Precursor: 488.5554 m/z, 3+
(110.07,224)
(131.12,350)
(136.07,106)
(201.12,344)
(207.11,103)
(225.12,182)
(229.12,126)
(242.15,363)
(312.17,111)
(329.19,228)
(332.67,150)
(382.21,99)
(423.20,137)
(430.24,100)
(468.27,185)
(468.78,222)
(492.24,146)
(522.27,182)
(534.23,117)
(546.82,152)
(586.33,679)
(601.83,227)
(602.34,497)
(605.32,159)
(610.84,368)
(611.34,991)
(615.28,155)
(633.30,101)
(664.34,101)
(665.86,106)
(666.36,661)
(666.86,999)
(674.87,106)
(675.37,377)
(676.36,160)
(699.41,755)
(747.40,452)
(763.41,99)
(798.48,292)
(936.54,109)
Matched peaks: y11^2 at 615.28 | a2 at 207.11 | H immonium at 110.07 | Y immonium at 136.07
Suggested sequence: AYGFDGSHDPEIR
Chance of being right: 60%
Runners-up: another sequence or form [40%]
Likely also present: LQEGVHVIVGTPGR (3+, m/z 487.94): b2 at 242.15 | y3 at 329.19 | y4 at 430.24 | y6 at 586.33 | b6 at 664.34 | y7 at 699.41 | b7 at 763.41 | y8 at 798.48

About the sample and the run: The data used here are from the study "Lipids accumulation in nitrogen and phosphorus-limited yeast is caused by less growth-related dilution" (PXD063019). Organisms in this study: Yarrowia lipolytica and Rhodotorula toruloides. Conditions of this sample: strain: IFO0880; material: cells; method: label-free data-dependent acquisition, Orbitrap Fusion Lumos. Proteins were cut into peptides with trypsin. Which fragmentation method? HCD.